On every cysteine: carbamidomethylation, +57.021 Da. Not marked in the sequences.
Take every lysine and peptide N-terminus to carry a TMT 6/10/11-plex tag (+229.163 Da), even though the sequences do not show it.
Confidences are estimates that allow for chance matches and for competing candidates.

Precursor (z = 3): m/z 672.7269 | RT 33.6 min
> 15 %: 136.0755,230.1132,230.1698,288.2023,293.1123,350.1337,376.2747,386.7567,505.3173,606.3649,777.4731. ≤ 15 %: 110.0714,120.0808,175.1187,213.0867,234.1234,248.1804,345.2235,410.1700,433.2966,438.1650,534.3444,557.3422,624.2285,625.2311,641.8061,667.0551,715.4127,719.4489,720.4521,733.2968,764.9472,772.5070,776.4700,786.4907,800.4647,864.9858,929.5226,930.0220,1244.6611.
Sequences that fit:
1. NAKPPFSQTVAELR, 99%
PTMs: only the fixed ones | Elemental formula: C85[13C]8H152N22[15N]2O25 | Theoretical neutral mass: 2015.1570 Da | Explained intensity: 23% | Cleavages seen: 7 of 13 | Protein: Phage holin family protein (DQK91_06565, A0A6P1ZLX7) | Residues whose order the peaks leave open: N1-K3, P4-F6, S7-T9
Interpreted peaks: 120.08 [F immonium]; 175.12 [y1]; 230.17 [cleaved tag]; 288.20 [y2]; 386.76 [b3++]; 557.34 [b6++]; 667.06 [parent-NH3+++]; 715.41 [b9++]; 764.95 [b10++]; 772.51 [b3]; 800.46 [b11++]; 864.99 [b12++]; 1244.66 [y11]

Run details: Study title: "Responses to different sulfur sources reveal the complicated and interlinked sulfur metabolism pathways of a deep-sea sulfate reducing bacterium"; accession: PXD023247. Species sampled: Oceanidesulfovibrio marinus. Recorded for this sample: run type: fraction series; strain: CS1; material: cells. Digestion protease: trypsin. MS2 spectra: HCD, acquired on Q Exactive Plus.